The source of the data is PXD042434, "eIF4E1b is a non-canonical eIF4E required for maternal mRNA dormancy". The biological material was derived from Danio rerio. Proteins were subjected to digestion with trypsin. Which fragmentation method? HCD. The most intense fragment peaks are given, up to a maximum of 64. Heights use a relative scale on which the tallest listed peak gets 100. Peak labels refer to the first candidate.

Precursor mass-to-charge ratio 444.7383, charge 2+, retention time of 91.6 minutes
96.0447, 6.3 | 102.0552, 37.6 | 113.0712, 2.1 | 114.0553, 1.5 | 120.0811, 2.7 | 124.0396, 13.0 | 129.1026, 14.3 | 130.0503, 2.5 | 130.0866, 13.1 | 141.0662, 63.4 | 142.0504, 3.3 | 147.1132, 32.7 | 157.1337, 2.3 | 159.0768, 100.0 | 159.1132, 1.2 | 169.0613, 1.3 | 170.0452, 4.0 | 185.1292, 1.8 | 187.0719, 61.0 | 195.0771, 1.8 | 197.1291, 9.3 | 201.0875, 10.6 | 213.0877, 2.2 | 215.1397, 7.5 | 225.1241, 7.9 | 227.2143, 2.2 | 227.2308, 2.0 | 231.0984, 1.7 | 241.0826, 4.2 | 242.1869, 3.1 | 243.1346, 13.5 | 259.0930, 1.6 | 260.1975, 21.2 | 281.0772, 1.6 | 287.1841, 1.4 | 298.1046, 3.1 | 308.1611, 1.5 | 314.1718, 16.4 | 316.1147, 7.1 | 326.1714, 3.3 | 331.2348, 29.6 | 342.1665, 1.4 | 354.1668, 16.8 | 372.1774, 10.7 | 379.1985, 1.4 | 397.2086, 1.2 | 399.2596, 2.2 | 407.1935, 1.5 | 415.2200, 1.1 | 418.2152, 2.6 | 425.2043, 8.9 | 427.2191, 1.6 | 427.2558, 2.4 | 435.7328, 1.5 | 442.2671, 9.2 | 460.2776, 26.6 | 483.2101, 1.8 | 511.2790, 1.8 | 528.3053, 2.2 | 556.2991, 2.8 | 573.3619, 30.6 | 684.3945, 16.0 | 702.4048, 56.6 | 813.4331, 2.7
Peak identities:
147.11: y1 +K
260.20: y2 +L
331.23: y3 +A
460.28: y4 +E
573.36: y5 +L
287.18: y5++
702.40: y6 +E
187.07: b2 +GE
316.11: b3 +E
129.10: y1-H2O
130.09: y1-NH3
242.19: y2-H2O
442.27: y4-H2O
684.39: y6-H2O
813.43: y7-H2O
169.06: b2-H2O
298.10: b3-H2O
159.08: a2
435.73: precursor-H2O++
157.13: AL-CO internal
185.13: AL internal
201.09: EA internal
215.14: EL-CO internal
225.12: EL-H2O internal
231.10: EE-CO internal
241.08: EE-H2O internal
243.13: EL internal
259.09: EE internal
314.17: LEA internal
354.17: EEL-H2O internal
372.18: EEL internal
427.26: LEAL internal
102.06: imm(E)
ID: GEELEALK (confident, 99%)
Molecular formula: C38H65N9O15; Monoisotopic mass: 887.4600 Da; Error: +2.3 ppm; Bonds covered: 6 of 7; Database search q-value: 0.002